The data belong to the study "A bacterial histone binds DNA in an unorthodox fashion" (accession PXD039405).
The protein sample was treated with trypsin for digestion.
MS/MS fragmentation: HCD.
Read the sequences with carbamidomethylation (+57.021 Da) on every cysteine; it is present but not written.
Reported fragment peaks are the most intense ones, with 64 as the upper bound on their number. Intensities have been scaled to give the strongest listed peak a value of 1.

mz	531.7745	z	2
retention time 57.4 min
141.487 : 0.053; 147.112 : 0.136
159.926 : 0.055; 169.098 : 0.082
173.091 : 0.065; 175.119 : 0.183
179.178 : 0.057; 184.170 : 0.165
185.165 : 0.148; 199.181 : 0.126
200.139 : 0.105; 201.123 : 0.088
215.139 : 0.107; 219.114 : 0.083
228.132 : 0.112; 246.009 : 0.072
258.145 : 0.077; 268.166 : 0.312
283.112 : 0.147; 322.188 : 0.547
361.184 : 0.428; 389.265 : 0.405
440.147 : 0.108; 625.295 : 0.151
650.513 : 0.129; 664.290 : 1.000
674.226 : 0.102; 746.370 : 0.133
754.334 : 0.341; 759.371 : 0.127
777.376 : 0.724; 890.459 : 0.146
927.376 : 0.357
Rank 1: ATILSTDGER
Reliability: almost certain
PTMs: none | Elemental formula: C43H75N13O18 | Mass error: -0.8 ppm | Explained intensity: 46% | Backbone bonds with an ion: 5 of 9 | Measured neutral mass: 1061.534 Da | Order not fixed by the main ion series: A1-T2, S5-D7, G8-E9
Fragment assignments: b2 173.091, y1 175.119, internal-LS 201.123, internal-TI 215.139, b3-H2O 268.166, y3 361.184, y6 664.290, y7-H2O 759.371, y7 777.376, y8 890.459